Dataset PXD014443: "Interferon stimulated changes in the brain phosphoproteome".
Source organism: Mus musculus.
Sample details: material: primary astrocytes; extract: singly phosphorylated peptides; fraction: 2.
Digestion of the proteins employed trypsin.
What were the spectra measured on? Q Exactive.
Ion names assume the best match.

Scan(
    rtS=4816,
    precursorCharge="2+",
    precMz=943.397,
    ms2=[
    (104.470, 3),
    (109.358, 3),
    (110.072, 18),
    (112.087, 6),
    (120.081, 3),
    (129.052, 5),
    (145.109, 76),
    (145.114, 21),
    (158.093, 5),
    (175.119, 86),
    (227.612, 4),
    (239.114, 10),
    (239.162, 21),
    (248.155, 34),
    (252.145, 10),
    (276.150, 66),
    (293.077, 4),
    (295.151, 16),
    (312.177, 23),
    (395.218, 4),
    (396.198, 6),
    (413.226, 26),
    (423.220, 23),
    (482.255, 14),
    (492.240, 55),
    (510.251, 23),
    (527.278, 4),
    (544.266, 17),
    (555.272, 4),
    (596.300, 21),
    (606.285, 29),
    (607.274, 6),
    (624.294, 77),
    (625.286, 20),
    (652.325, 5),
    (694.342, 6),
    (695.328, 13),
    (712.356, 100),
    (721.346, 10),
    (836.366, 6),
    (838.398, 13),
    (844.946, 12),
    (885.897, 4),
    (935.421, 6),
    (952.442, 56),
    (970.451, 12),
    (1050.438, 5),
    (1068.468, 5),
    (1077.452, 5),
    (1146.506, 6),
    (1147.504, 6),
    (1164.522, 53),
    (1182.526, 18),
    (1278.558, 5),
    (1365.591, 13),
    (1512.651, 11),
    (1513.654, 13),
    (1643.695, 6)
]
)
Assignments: imm(H) (110.072), imm(R-NH3) (112.087), imm(F) (120.081), cleaved tag (145.109), y1-NH3 (158.093), y1 (175.119), internal TH (239.114), a1 (248.155), b1 (276.150), y2-NH3 (295.151), y2 (312.177), y3-H2O (395.218), y3-NH3 (396.198), y3 (413.226), b2 (423.220), a3 (482.255), b3-H2O (492.240), b3 (510.251), y4 (544.266), a4 (596.300), b4-H2O (606.285), b4 (624.294), y6-H2O (694.342), y6-NH3 (695.328), y6 (712.356), b5 (721.346), b6 (836.366), y8-H3PO4 (838.398), y9-H3PO4 (952.442), y11-H3PO4 (1164.522), y12-H3PO4 (1278.558), y13-H3PO4 (1365.591)
Interpretation: (+144.10)-MFSNPDNGS(+79.97)PAMTHR, 99%
Modified residues: an iTRAQ 4-plex tag on the N-terminus and phosphorylation on S9; Chemical formula: C72[13C]3H117N23[15N]O27PS2; Calculated mass: 1884.7770 Da; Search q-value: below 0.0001; Protein match: Electrogenic sodium bicarbonate cotransporter 1 (Slc4a4, O88343); Residues: 237-251; Measured neutral mass: 1884.779 Da; Order not fixed by the main ion series: N7-S9, P10-A11